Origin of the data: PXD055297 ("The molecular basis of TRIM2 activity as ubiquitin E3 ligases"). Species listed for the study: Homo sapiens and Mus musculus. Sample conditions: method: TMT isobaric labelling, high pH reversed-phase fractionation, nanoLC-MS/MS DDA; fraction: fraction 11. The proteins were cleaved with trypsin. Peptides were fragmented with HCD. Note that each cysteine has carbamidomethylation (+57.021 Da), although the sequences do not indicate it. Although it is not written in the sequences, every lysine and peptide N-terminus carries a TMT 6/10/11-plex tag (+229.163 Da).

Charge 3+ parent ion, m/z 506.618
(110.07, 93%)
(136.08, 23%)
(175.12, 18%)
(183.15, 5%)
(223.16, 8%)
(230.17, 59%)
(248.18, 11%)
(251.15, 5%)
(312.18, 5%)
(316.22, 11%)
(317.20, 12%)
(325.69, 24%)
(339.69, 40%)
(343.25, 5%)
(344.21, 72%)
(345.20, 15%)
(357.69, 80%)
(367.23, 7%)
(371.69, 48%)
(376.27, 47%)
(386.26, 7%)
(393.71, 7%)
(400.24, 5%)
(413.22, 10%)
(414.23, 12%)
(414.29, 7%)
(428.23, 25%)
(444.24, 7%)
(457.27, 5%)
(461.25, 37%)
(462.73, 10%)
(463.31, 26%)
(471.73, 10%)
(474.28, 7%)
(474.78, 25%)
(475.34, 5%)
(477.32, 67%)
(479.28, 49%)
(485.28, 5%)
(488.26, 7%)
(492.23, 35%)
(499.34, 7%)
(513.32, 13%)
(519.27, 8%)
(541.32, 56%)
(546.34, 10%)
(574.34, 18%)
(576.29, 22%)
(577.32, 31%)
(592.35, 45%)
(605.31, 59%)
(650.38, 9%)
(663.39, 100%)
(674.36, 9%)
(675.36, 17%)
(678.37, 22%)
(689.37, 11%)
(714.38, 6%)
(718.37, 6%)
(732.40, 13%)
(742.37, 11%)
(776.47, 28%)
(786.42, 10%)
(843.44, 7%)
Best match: DM(+15.99)IHIADTK (0.99)
Chemical formula: C60[13C]8H114N14[15N]2O20S
Bonds covered: 8 of 8
Precursor neutral mass: 1516.832 Da
Fragment assignments:
663.39 → y4
110.07 → immonium H
477.32 → y2
605.31 → b3
230.17 → whole tag
541.32 → b3-CH4SO
371.69 → b4++
376.27 → y1
592.35 → y3
492.23 → b2
577.32 → a3
776.47 → y5
428.23 → b5++
678.37 → b4-CH4SO
574.34 → y3-H2O
345.20 → b1
317.20 → a1
742.37 → b4
223.16 → internal IH-CO
485.28 → precursor-CH4SO+++
457.27 → y6++
251.15 → internal IH